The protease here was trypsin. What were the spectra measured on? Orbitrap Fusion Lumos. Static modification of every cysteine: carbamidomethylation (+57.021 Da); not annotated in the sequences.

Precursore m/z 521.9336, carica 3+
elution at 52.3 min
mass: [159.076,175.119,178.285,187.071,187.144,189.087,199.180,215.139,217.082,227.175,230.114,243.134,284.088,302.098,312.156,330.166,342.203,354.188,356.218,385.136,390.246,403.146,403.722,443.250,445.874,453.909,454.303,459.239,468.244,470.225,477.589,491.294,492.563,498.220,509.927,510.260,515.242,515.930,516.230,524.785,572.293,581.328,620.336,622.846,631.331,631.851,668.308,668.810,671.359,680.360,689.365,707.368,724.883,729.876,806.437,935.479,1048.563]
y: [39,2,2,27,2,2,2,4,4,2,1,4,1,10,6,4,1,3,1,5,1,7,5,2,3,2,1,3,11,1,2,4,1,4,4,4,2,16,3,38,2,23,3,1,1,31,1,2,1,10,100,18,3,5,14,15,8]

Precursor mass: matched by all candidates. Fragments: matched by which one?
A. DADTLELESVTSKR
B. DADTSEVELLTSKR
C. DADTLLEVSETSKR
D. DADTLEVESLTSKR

Answer: C

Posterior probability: 0.99
Peaks accounted for:
m/z 159.076: a2
m/z 175.119: y1
m/z 187.071: b2
m/z 187.144: internal-TL-CO
m/z 189.087: internal-TS
m/z 199.180: internal-LL-CO
m/z 215.139: internal-TL
m/z 217.082: internal-DT
m/z 227.175: internal-LL
m/z 243.134: internal-LE
m/z 284.088: b3-H2O
m/z 302.098: b3
m/z 312.156: internal-DTL-H2O
m/z 330.166: internal-DTL
m/z 342.203: internal-LEV
m/z 354.188: y6++
m/z 356.218: internal-LLE
m/z 385.136: b4-H2O
m/z 390.246: y3
m/z 403.146: b4
m/z 403.722: y7++
m/z 443.250: internal-DTLL
m/z 459.239: y8-H2O++
m/z 468.244: y8++
m/z 491.294: y4
m/z 498.220: b5-H2O
m/z 515.930: parent-H2O+++
m/z 516.230: b5
m/z 524.785: y9++
m/z 581.328: y10++
m/z 620.336: y5
m/z 622.846: y11-H2O++
m/z 631.851: y11++
m/z 680.360: y12-H2O++
m/z 689.365: y12++
m/z 707.368: y6
m/z 724.883: y13++
m/z 806.437: y7
m/z 935.479: y8
m/z 1048.563: y9